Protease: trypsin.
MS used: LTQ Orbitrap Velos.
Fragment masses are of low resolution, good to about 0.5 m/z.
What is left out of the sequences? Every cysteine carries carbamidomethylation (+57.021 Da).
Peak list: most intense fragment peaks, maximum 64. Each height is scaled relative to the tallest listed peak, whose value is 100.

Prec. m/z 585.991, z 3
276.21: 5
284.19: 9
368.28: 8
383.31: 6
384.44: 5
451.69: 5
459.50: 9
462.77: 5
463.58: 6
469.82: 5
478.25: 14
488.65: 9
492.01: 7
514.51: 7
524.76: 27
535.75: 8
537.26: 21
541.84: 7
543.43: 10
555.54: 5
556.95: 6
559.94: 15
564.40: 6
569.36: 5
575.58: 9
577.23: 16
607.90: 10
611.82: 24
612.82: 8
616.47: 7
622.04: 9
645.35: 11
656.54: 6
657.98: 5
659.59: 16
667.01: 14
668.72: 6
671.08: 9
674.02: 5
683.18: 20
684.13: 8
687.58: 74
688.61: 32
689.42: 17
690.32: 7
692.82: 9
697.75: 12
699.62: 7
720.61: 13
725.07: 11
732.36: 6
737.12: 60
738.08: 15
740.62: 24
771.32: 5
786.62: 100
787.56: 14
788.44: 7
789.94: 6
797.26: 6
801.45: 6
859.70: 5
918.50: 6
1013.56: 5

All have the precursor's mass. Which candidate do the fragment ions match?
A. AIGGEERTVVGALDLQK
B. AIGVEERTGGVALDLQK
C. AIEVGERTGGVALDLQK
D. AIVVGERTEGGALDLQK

D. In terms of matched b and y ions, the counts are 5 for A, 5 for B, 5 for C and 11 for D.

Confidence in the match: 99%
Ion assignments:
284.19,b3
383.31,b4
478.25,b9^2
524.76,y15^3
569.36,b6
616.47,y5
687.58,y13^2 or y6
737.12,y14^2
786.62,y15^2
801.45,y8